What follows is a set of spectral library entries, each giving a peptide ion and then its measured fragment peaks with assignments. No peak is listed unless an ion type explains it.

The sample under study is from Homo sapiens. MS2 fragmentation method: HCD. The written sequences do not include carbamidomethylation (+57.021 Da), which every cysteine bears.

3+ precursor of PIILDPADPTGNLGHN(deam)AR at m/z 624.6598
[
- 110.071=1793 = immonium H
- 158.092=514 = y1-NH3
- 175.119=2477 = y1
- 183.149=10000 = a2
- 211.144=8657 = b2
- 246.156=8042 = y2
- 284.124=4937 = int. DPA
- 324.228=3459 = b3
- 326.172=1010 = int. LDP
- 342.201=504 = int. ILD
- 361.184=2328 = y3
- 399.150=1371 = int. DPAD
- 439.255=475 = int. ILDP
- 498.241=535 = y4
- 519.260=2957 = y10++
- 552.341=2164 = b5
- 555.261=1720 = y5
- 576.772=864 = y11++
- 652.309=537 = y13-NH3++
- 660.818=2664 = y13++
- 661.318=2834 = y13++ M+1
- 668.352=738 = y6
- 835.460=908 = b8
- 839.414=1721 = y8
- 940.458=922 = y9
- 1020.488=781 = y10-NH3
- 1037.510=3645 = y10
- 1152.546=831 = y11
]
Est. probability: 99%

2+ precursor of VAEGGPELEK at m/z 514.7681
[
- 127.087=340 = int. GP-CO
- 129.103=2235 = y1-H2O
- 130.087=1279 = y1-NH3
- 143.119=9434 = a2
- 147.114=1754 = y1
- 155.082=1123 = int. GP
- 171.114=7959 = b2
- 173.093=1138 = int. AE-CO
- 199.109=356 = int. PE-CO
- 201.089=1722 = int. AE
- 209.094=164 = int. PE-H2O
- 212.104=851 = int. GGP
- 215.139=275 = int. EL-CO
- 225.123=151 = int. EL-H2O
- 227.104=2947 = int. PE
- 243.135=336 = int. EL
- 258.110=211 = int. AEG
- 258.147=1671 = y2-H2O
- 276.156=1382 = y2
- 284.127=2168 = int. GPE
- 299.167=210 = y5-H2O++
- 300.158=253 = b3
- 308.171=384 = y5++
- 336.682=316 = y6++
- 340.189=1589 = int. PEL
- 341.147=1069 = int. EGGP
- 389.241=3091 = y3
- 397.209=338 = int. GPEL
- 469.233=395 = int. PELE
- 500.270=700 = y4-H2O
- 615.338=2283 = y5
- 655.328=215 = y6-NH3
- 672.361=2130 = y6
- 729.382=10000 = y7
- 840.416=4143 = y8-H2O
- 858.426=7104 = y8
- 929.463=5552 = y9
]
Est. probability: 99%

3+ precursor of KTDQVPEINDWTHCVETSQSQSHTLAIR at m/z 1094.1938
[
- 101.071=886 = immonium Q
- 110.072=3054 = immonium H
- 159.092=649 = immonium W
- 175.119=3739 = y1
- 227.102=887 = int. PE
- 230.149=802 = b2
- 244.093=1688 = int. DQ
- 288.202=854 = y2
- 343.161=1354 = int. DQV
- 345.140=1325 = int. TDQ
- 345.177=2080 = b3
- 359.239=1840 = y3
- 444.208=986 = int. TDQV
- 456.208=1419 = b4-NH3
- 472.324=1200 = y4
- 544.308=4054 = a5
- 554.293=1208 = b5-H2O
- 555.279=2253 = b5-NH3
- 569.255=1148 = int. PEIND
- 572.303=7073 = b5
- 710.433=1176 = y6
- 797.463=1456 = y7
- 862.883=1157 = b14++
- 911.479=710 = b8
- 927.448=1688 = y16++
- 976.939=872 = b16++
- 977.433=1210 = b16++ M+1
- 977.965=1593 = y17++
- 1012.557=1607 = y9
- 1070.999=1063 = b18++
- 1071.506=1583 = b18++ M+1
- 1088.523=2096 = p-NH3+++
- 1176.529=648 = y20-H2O++
- 1185.544=934 = y20++
- 1227.649=1830 = y11
- 1242.081=690 = y21++
- 1328.688=2008 = y12
- 1346.134=1292 = y23-H2O++
- 1346.635=2330 = y23-NH3++
- 1355.122=10000 = y23++
- 1457.738=2433 = y13
- 1459.710=773 = y25-H2O++
- 1460.164=664 = y25-NH3++
- 1556.792=1594 = y14
- 1716.805=1076 = y15
- 1853.866=630 = y16
]
Est. probability: 99%

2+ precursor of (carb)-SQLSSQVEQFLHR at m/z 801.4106
[
- 101.071=3564 = immonium Q
- 110.071=368 = immonium H
- 120.081=942 = immonium F
- 175.119=4155 = y1
- 198.088=4414 = int. SQ-H2O
- 201.123=720 = int. LS
- 216.098=4126 = int. SQ
- 241.093=10000 = b2-H2O
- 242.078=621 = b2-NH3
- 259.104=3115 = b2
- 311.172=410 = int. QLS-H2O
- 312.178=2981 = y2
- 329.183=1031 = int. QLS
- 372.188=2854 = b3
- 416.215=1051 = int. QLSS
- 425.262=1572 = y3
- 441.209=812 = b4-H2O
- 442.196=564 = b4-NH3
- 459.220=1259 = b4
- 572.330=1616 = y4
- 700.389=2771 = y5
- 812.410=585 = y6-NH3
- 829.433=4692 = y6
- 928.504=3777 = y7
- 1039.542=569 = y8-NH3
- 1040.543=570 = y8-NH3 M+1
- 1056.565=1764 = y8
- 1143.589=4888 = y9
- 1212.624=486 = y10-H2O
- 1213.599=1141 = y10-NH3
- 1230.624=8486 = y10
- 1343.706=2126 = y11
]
Est. probability: 99%